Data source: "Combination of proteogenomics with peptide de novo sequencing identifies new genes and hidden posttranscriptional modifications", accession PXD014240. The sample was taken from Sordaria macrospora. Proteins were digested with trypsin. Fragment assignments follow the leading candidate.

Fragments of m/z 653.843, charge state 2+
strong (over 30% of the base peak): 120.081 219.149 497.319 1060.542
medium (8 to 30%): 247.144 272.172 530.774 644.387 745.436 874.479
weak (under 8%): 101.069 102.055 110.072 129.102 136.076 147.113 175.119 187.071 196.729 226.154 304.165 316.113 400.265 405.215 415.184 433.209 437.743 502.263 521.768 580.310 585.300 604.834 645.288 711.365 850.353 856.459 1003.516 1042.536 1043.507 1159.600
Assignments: y1+ +R 175.119; y2+ +P 272.172; y3+ +K 400.265; y4+ +P 497.319; y5+ +F 644.387; y6+ +T 745.436; y7+ +E 874.479; y7++ 437.743; y8+ +E 1003.516; y8++ 502.263; y9+ +G 1060.542; y9++ 530.774; y10+ +V 1159.600; y10++ 580.310; b2+ +FV 247.144; b3+ +G 304.165; b4+ +E 433.209; y7-H2O+ 856.459; y9-H2O+ 1042.536; y9-NH3+ 1043.507; y9-H2O++ 521.768; b6-H2O+ 645.288; a2+ 219.149; a4+ 405.215; int GE 187.071; int PK 226.154; int GEE 316.113; int VGEE 415.184; Imm-E 102.055; Imm-F 120.081
First choice: FVGEETFPKPR - 0.99
Cleavages seen: 10 of 10; Source protein: WH2 domain-containing protein (SMACR_02821, A0A8S9A016); Position in protein: 416-426; Observed mass: 1305.671 Da; Residues the ladder does not order: none